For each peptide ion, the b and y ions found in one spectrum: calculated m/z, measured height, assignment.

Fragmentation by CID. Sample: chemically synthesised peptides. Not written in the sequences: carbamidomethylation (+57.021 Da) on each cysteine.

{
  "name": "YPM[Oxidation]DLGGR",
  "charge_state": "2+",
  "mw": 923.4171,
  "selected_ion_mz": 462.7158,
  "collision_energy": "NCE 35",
  "mz": [175.119, 232.140, 261.123, 289.162, 332.658, 381.184, 402.246, 408.159, 517.273, 523.186, 636.270, 664.308, 693.291, 750.313, 761.361],
  "I": [4, 11, 52, 75, 106, 1000, 109, 18, 98, 59, 27, 188, 5, 4, 50],
  "annotation": ["y1", "y2", "b2", "y3", "y6 2+", "y7 2+", "y4", "b3", "y5", "b4", "b5", "y6", "b6", "b7", "y7"]
}

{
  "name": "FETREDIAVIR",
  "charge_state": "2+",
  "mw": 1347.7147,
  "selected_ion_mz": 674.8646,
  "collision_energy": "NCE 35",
  "mz": [277.118, 286.200, 288.203, 332.158, 343.713, 378.166, 387.271, 389.672, 408.235, 446.214, 458.309, 481.733, 486.285, 531.267, 534.267, 536.809, 571.393, 587.809, 601.330, 663.310, 686.420, 778.337, 815.462, 891.421, 962.458, 971.563, 1061.526, 1072.611, 1174.610, 1201.654],
  "I": [9, 1, 14, 1, 1, 3, 13, 1, 1, 3, 32, 5, 11, 4, 18, 1000, 340, 2, 6, 13, 45, 277, 64, 18, 47, 1, 86, 1, 79, 3],
  "annotation": ["b2", "y5 2+", "y2", "b5 2+", "y6 2+", "b3", "y3", "b6 2+", "y7 2+", "b7 2+", "y4", "b8 2+", "y8 2+", "b9 2+", "b4", "y9 2+", "y5", "b10 2+", "y10 2+", "b5", "y6", "b6", "y7", "b7", "b8", "y8", "b9", "y9", "b10", "y10"]
}

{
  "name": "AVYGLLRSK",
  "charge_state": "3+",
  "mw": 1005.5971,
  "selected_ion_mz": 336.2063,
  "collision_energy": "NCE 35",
  "mz": [147.113, 171.113, 195.627, 234.145, 308.711, 334.176, 337.221, 387.237, 390.246, 418.753, 430.753, 468.287, 503.330, 504.282, 616.414, 617.366, 673.436, 836.499],
  "I": [8, 725, 2, 8, 42, 1, 7, 2, 31, 1000, 4, 367, 69, 24, 13, 4, 14, 1],
  "annotation": ["y1", "b2", "y3 2+", "y2", "y5 2+", "b3", "y6 2+", "b7 2+", "y3", "y7 2+", "b8 2+", "y8 2+", "y4", "b5", "y5", "b6", "y6", "y7"]
}

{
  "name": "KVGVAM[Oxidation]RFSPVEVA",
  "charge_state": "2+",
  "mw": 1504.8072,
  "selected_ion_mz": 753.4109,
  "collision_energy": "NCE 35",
  "mz": [228.171, 285.192, 318.166, 384.261, 417.234, 453.255, 455.298, 496.771, 514.287, 526.266, 545.297, 561.784, 594.832, 601.319, 602.333, 611.318, 659.353, 689.363, 708.887, 748.388, 758.434, 904.489, 905.503, 992.535, 1051.524, 1089.587, 1122.561, 1188.656, 1221.630, 1278.651, 1317.698, 1377.719],
  "I": [7, 4, 7, 17, 2, 3, 17, 12, 93, 4, 34, 5, 77, 31, 19, 4, 656, 30, 1000, 1, 3, 23, 56, 146, 24, 3, 63, 33, 10, 74, 12, 35],
  "annotation": ["b2", "b3", "y3", "b4", "y4", "b8 2+", "b5", "b9 2+", "y5", "y9 2+", "b10 2+", "y10 2+", "b11 2+", "y6", "b6", "y11 2+", "b12 2+", "y13 2+", "b13 2+", "y7", "b7", "y8", "b8", "b9", "y9", "b10", "y10", "b11", "y11", "y12", "b12", "y13"]
}

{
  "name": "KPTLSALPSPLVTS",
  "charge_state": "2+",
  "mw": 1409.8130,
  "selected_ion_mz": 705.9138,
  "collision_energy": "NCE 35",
  "mz": [207.098, 226.155, 306.166, 327.203, 356.224, 404.750, 419.250, 440.287, 448.266, 496.792, 516.303, 527.319, 553.334, 598.356, 602.869, 603.335, 653.392, 700.388, 711.440, 808.493, 813.472, 884.509, 895.525, 971.541, 992.578, 1084.625, 1105.662, 1185.672, 1204.730, 1282.725, 1305.778],
  "I": [47, 27, 31, 9, 3, 6, 6, 77, 5, 33, 403, 50, 134, 321, 1000, 1000, 866, 1, 526, 40, 170, 25, 381, 60, 15, 7, 348, 18, 658, 1, 1],
  "annotation": ["y2", "b2", "y3", "b3", "b7 2+", "b8 2+", "y4", "b4", "b9 2+", "b10 2+", "y5", "b5", "b11 2+", "b6", "b12 2+", "y6", "b13 2+", "y7", "b7", "b8", "y8", "y9", "b9", "y10", "b10", "y11", "b11", "y12", "b12", "y13", "b13"]
}

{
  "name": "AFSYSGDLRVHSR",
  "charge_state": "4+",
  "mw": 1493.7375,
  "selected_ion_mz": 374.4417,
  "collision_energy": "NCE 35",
  "mz": [175.119, 200.109, 219.113, 249.643, 256.493, 262.151, 294.835, 306.145, 313.842, 327.693, 342.853, 384.235, 397.207, 399.210, 411.872, 426.218, 440.883, 441.749, 469.208, 470.260, 475.241, 498.278, 499.241, 513.776, 548.775, 595.307, 613.262, 617.304, 638.823, 654.379, 660.820, 712.357, 728.289],
  "I": [13, 3, 196, 2, 424, 12, 5, 14, 15, 5, 29, 122, 51, 3, 5, 1000, 8, 34, 132, 68, 94, 3, 7, 342, 5, 19, 1, 2, 3, 1, 1, 4, 10],
  "annotation": ["y1", "y3 2+", "b2", "y4 2+", "y6 3+", "y2", "y7 3+", "b3", "y8 3+", "y5 2+", "y9 3+", "y6 2+", "y10 3+", "y3", "b11 3+", "y11 3+", "b12 3+", "y7 2+", "b4", "y8 2+", "y12 3+", "y4", "b9 2+", "y9 2+", "b10 2+", "y10 2+", "b6", "b11 2+", "y11 2+", "y5", "b12 2+", "y12 2+", "b7"]
}